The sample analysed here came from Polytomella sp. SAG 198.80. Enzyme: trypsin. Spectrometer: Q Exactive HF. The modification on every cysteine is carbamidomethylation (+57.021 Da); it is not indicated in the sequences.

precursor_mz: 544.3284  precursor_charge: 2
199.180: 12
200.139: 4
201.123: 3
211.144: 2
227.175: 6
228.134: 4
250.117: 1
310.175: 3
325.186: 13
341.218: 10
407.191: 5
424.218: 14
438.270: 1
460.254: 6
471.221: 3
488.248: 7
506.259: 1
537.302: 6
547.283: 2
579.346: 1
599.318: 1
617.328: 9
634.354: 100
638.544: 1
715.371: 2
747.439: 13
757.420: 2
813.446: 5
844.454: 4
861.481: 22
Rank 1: LLNIPLNYK 99%
Modifications: none
Chemical formula: C52H86N12O13
Monoisotopic mass: 1086.6437 Da
Cleavages seen: 6 of 8
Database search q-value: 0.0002
From protein: Phosphoserine aminotransferase (PPAR00522_LOCUS22059, A0A7S0VRF6)
Residues: 94-102
Precursor neutral mass: 1086.642 Da
Order taken from the database: Y8-K9
Fragment annotation: a2 at 199.18; internal LN-CO at 200.14; internal IP at 211.14; b2 at 227.18; internal LN at 228.13; y2 at 310.18; internal NIP at 325.19; b3 at 341.22; y3-NH3 at 407.19; y3 at 424.22; internal LNIP at 438.27; internal PLNY at 488.25; y4 at 537.30; y5-NH3 at 617.33; y5 at 634.35; y6 at 747.44; y7-NH3 at 844.45; y7 at 861.48